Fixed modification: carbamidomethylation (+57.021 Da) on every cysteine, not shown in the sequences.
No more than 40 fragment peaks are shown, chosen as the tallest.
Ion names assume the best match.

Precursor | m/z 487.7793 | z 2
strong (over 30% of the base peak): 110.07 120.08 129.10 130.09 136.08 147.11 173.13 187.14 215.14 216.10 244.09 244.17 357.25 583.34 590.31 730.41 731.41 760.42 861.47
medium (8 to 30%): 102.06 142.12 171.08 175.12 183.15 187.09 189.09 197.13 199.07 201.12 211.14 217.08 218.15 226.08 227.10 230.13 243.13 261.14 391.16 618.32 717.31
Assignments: 147.11 is y1 | 218.15 is y2 | 590.31 is y6 | 760.42 is y8 | 861.47 is y9 | 215.14 is b2 | 129.10 is y1-H2O | 130.09 is y1-NH3 | 201.12 is y2-NH3 | 197.13 is b2-H2O | 187.14 is a2 | 244.17 is a3
Best match: ITGLSGLDAK [very strong, 99%]
Theoretical neutral mass: 973.5444 Da; Matched intensity: 36%; Bonds covered: 5 of 9; Protein's organism: Homo sapiens; Specificity: one end was not made by the enzyme

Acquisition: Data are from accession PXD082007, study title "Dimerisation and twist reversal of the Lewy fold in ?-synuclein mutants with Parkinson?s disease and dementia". Sample: Homo sapiens. Experimental condition: material: brain; extract: sarkosyl-insoluble fraction; clinical group: Parkinson's disease; method: label-free LC-MS/MS, Q Exactive Plus. Protease: trypsin. MS2 fragmentation method: HCD.